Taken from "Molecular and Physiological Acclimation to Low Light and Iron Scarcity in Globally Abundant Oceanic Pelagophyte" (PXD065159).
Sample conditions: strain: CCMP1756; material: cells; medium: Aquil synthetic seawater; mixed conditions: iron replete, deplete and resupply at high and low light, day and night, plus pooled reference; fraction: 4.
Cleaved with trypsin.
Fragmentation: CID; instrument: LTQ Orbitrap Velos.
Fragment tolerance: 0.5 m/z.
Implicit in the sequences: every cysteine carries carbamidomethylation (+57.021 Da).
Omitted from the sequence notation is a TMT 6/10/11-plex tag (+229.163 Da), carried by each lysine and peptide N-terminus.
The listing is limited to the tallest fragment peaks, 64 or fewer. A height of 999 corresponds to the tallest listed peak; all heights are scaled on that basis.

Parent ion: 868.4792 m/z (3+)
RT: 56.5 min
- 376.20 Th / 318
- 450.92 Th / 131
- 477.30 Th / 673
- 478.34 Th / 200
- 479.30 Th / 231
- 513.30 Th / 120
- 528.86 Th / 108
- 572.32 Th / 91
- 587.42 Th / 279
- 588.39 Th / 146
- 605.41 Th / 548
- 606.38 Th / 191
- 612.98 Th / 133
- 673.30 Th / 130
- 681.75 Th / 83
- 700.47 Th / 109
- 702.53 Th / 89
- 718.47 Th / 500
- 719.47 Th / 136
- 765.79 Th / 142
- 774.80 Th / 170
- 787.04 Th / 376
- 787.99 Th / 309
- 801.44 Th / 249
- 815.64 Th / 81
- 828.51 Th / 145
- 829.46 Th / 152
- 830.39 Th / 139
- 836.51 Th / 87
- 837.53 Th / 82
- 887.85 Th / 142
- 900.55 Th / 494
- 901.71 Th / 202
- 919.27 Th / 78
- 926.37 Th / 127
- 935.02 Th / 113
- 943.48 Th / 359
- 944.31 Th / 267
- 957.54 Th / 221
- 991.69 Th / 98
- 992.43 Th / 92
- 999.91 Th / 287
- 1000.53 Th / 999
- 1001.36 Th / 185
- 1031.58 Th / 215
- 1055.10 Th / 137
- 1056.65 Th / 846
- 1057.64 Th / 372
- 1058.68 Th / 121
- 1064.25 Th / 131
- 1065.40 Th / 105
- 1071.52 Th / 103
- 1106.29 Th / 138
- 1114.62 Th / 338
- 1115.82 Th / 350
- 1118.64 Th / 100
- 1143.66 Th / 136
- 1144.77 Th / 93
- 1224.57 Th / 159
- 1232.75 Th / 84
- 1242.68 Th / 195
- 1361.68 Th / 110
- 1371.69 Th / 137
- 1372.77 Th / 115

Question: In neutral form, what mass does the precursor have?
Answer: 2602.416 Da [(m/z − 1.00728) × 3].

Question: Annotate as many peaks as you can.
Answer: y1 +K (376.20), y2 +T (477.30), y3 +Q (605.41), y4 +L (718.47), y7 +GQQ (1031.58), y8 +S (1118.64), y9 +N (1232.75), y10 +E (1361.68), b3 +AIV (513.30), b4 +C (673.30), b5 +Q (801.44), b6 +V (900.55), b7 +G (957.54), b8 +V (1056.65), b9 +S (1143.66), b10 +V (1242.68), b11 +E (1371.69), b13(2+) +NS (787.04), b16(2+) +GQQ (943.48), b18(2+) +LQ (1064.25), b19(2+) +T (1114.62), y3-18 (587.42), y4-18 (700.47), y5-18 (828.51), y5-17 (829.46), b10-18(2+) (612.98), b18-18(2+) (1055.10), y2+i (478.34), y3+i (606.38), y4+i (719.47), b6+i (901.71), b8+i (1057.64), b9+i (1144.77), b11+i (1372.77)

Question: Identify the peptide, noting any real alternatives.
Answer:
1. AIVCQVGVSVENSGQQLQTK - 99%